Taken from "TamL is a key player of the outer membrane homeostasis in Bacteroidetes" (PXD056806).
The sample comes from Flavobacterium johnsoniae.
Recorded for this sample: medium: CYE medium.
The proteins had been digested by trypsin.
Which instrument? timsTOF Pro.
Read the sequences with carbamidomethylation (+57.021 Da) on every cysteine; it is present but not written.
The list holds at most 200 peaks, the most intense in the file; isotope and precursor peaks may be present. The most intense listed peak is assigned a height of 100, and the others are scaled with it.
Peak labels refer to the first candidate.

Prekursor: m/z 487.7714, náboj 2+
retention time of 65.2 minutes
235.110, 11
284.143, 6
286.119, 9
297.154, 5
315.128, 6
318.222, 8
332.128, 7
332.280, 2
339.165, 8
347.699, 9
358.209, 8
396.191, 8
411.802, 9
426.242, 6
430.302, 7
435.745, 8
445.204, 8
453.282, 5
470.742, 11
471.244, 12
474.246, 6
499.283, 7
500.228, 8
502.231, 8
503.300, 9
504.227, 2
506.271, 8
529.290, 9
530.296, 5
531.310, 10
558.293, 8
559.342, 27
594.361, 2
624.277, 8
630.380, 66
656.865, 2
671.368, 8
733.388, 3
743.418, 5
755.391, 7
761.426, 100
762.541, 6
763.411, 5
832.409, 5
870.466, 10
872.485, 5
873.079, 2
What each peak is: y4 = 430.302; y5 +E = 559.342; y6 +A = 630.380; y7 +M = 761.426; y7-H2O = 743.418; MAE internal = 332.128
First choice: NVMAELLGK
Posterior probability: 0.99
Monoisotopic mass: 973.5267 Da | Share of listed intensity explained: 43% | Bond coverage: 4 of 8 | Taxon: Flavobacterium johnsoniae | Precursor neutral mass: 973.528 Da | Order not shown by the fragments: N1-V2, L6-K9